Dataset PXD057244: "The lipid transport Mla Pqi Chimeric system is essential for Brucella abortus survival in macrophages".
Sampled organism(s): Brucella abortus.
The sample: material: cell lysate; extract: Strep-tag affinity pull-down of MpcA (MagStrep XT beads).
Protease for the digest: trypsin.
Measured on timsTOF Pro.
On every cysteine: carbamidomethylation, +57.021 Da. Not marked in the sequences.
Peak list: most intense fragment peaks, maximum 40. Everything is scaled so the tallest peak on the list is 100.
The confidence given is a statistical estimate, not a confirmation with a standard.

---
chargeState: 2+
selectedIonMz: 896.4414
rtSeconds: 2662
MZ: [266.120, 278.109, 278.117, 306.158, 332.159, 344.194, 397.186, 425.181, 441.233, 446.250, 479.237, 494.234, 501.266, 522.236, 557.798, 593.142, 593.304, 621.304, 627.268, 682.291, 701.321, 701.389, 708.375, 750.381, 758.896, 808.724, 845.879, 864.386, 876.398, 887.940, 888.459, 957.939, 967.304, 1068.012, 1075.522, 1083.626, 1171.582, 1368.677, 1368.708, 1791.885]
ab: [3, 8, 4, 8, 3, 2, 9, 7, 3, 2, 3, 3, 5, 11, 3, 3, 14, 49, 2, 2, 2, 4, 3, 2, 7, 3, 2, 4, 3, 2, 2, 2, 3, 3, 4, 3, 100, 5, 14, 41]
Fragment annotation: y10 1171.582 | b6 621.304 | prec 1791.885 | b5 522.236 | a4 397.186 | y2 306.158 | b4 425.181 | b3 278.117 | y7 864.386 | internal-FPV 344.194 | prec-NH3 2+ 887.940
Possible peptides:
1) GGYFPVPPIDSLQDMR (confidence 90%)
Calculated monoisotopic mass: 1790.8662 Da | Mass error: +1.2 ppm | Explained intensity: 67% | Source protein: Glutamine synthetase (glnA, Q57DC5) | Location: 179-194 | Measured neutral mass: 1790.868 Da | Order not fixed by the main ion series: G1-Y3, P7-I9, D10-D14, M15-R16